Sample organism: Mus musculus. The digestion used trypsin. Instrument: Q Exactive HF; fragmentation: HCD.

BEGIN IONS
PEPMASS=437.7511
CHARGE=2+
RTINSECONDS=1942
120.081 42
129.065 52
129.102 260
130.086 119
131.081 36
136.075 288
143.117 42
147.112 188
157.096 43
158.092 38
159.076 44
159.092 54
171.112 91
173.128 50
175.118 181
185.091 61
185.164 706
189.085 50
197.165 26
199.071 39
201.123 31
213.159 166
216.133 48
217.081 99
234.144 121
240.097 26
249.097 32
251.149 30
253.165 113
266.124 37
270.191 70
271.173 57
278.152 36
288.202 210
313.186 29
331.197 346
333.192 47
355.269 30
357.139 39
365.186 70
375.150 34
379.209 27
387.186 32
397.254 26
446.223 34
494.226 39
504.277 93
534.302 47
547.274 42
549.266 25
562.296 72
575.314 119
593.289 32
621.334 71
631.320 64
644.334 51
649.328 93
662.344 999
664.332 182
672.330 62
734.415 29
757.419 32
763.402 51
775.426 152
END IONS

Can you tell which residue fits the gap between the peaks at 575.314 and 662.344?
Observed difference: 87.030. Matching residue: serine (S). Residue mass: 87.032.

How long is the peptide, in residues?
Number of residues: 8.

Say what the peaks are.
131.081 (internal SA-CO), 158.092 (y1-NH3), 159.076 (internal SA), 173.128 (internal LS-CO), 175.118 (y1), 185.164 (a2), 189.085 (internal SE-CO), 199.071 (internal SE-H2O), 201.123 (internal LS), 213.159 (b2), 217.081 (internal SE), 271.173 (y2-NH3), 288.202 (y2), 375.150 (internal SASE), 379.209 (y7-H2O++), 504.277 (y4), 575.314 (y5), 644.334 (y6-H2O), 662.344 (y6), 757.419 (y7-H2O), 775.426 (y7)

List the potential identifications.
VLSASELR (prob. 0.99)
Probably co-isolated: IRYESLTDPSK (3+), giving 147.112 (y1), 234.144 (y2), 270.191 (b2), 331.197 (y3), 446.223 (y4), 547.274 (y5), 562.296 (b4), 649.328 (b5)